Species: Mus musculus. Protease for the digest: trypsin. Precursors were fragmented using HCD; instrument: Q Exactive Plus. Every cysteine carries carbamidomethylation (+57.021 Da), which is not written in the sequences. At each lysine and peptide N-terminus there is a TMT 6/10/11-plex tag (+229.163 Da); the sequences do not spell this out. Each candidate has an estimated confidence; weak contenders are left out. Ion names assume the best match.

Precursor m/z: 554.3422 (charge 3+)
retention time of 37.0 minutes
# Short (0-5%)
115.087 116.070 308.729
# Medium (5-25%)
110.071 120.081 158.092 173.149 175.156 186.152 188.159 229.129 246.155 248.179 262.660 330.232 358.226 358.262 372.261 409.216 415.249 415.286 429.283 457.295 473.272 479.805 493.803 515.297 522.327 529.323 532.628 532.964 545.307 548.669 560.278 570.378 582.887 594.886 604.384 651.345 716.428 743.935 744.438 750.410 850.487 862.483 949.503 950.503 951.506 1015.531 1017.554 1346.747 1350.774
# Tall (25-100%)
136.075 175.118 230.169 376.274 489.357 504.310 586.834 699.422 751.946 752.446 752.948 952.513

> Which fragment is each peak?
376.27: y1 +K, 489.36: y2 +I, 604.38: y3 +D, 372.26: b3 2+ +GKV, 429.28: b4 2+ +N, 493.80: b5 2+ +E, 529.32: b6 2+ +A, 586.83: b7 2+ +D, 358.26: y1-H2O, 548.67: precursor-NH3 3+, 230.17: whole tag

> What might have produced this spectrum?
GKVNEADIK
Confidence: 0.99

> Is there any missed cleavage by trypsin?
1 found, after K2.